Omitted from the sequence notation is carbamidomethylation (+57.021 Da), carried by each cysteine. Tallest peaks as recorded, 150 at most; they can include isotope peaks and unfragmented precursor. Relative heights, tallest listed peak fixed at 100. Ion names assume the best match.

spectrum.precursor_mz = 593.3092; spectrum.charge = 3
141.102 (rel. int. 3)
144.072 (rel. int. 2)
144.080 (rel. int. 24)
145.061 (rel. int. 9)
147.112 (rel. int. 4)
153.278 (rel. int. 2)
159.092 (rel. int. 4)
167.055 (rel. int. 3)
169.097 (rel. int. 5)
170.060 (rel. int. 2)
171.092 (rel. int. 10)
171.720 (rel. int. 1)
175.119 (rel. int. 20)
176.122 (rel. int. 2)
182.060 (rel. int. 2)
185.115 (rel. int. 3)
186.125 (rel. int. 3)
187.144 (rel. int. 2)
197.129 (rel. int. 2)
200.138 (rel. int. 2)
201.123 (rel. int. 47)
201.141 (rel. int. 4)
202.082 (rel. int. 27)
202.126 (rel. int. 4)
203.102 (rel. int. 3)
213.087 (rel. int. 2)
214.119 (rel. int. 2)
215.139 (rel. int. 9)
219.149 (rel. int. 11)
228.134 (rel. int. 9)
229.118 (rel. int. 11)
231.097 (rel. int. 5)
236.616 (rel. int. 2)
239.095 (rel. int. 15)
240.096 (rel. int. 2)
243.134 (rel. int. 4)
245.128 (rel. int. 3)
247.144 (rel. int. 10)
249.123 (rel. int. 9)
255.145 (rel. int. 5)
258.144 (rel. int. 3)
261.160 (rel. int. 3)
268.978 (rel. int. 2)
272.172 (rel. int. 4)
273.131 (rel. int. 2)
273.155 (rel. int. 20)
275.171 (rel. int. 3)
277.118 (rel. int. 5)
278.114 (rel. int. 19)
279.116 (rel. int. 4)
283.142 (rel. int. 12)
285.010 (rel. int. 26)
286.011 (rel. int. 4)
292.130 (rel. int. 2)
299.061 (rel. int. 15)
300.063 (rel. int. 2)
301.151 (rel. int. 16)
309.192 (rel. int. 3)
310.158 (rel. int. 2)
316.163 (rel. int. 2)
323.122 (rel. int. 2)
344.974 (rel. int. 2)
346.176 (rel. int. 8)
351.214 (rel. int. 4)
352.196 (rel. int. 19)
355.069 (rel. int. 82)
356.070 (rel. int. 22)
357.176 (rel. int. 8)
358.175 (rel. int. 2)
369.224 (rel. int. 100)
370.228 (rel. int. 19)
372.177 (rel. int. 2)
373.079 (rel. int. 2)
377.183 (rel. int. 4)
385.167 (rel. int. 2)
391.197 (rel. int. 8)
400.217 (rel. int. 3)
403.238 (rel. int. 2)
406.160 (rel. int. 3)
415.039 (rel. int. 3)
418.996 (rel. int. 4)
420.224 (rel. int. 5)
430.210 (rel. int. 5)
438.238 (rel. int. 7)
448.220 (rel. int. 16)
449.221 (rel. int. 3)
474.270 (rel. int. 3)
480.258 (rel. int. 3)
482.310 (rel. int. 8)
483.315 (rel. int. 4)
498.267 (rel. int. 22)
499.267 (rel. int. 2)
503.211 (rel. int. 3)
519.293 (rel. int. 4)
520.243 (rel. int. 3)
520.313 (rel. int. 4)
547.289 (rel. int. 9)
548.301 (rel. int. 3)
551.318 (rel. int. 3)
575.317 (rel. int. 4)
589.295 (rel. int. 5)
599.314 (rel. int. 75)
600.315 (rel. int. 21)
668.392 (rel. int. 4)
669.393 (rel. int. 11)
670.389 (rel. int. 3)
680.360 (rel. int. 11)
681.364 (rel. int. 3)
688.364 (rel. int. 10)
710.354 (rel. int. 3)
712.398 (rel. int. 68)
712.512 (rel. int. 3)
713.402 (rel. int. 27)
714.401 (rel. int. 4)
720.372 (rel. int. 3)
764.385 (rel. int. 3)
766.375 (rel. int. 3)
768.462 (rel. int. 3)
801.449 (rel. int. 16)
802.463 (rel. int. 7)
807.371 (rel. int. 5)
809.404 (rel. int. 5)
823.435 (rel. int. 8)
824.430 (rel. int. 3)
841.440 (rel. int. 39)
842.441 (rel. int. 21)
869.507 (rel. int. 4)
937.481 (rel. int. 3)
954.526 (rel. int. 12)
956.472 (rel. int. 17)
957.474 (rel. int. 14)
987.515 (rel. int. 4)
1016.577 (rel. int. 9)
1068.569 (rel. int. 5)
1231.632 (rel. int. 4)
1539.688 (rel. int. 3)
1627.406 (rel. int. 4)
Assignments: 175.119 y_1+, 272.172 y_2+, 369.224 y_3+, 185.115 y_3++, 498.267 y_4+, 599.314 y_5+, 712.398 y_6+, 841.440 y_7+, 954.526 y_8+, 1068.569 y_9+, 1231.632 y_10+, 145.061 b_2+, 202.082 b_3+, 301.151 b_4+, 448.220 b_5+, 547.289 b_6+, 710.354 b_7+, 937.481 b_9+, 255.145 y_2-NH3+, 351.214 y_3-H2O+, 352.196 y_3-NH3+, 480.258 y_4-H2O+, 823.435 y_7-H2O+, 283.142 b_4-H2O+, 430.210 b_5-H2O+, 807.371 b_8-NH3+, 273.155 a_4+, 420.224 a_5+, 519.293 a_6+, 187.144 int(IT-CO), 197.129 int(IT-H2O), 200.138 int(NL-CO), 203.102 int(TE-CO), 213.087 int(TE-H2O), 214.119 int(GGV), 215.139 int(IT), 219.149 int(VF-CO), 228.134 int(NL), 231.097 int(TE), 243.134 int(LE), 247.144 int(VF), 278.114 int(YN), 357.176 int(NLE), 377.183 int(VYN), 391.197 int(YNL), 520.243 int(YNLE), 176.122 y_1+ isotope, 279.116 int(YN) isotope, 370.228 y_3+ isotope, 449.221 b_5+ isotope, 499.267 y_4+ isotope, 600.315 y_5+ isotope, 713.402 y_6+ isotope, 714.401 y_6+ 2nd isotope, 842.441 y_7+ isotope
Ranking:
  SGGVFVYNLEITEPPR (99%)
Modified residues: none
Chemical formula: C81H124N20O25
Error: +0.6 ppm
Intensity explained: 57%
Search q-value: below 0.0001
Species: Bdellovibrio bacteriovorus
Order not shown by the fragments: S1-G2
Apparently also in the isolation window: DIFEEIYQK, 2+, precursor 592.80. Ions: 147.112 y_1+, 229.118 b_2+, 275.171 y_2+, 438.238 y_3+, 551.318 y_4+, 680.360 y_5+, 809.404 y_6+, 956.472 y_7+

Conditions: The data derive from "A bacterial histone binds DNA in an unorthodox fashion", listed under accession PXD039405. The sample: organism: Bdellovibrio bacteriovorus; material: cells; extract: whole cell extract; method: Q Exactive, HCD, 120 min gradient. Digestion of the proteins employed trypsin. Fragmentation was done with HCD.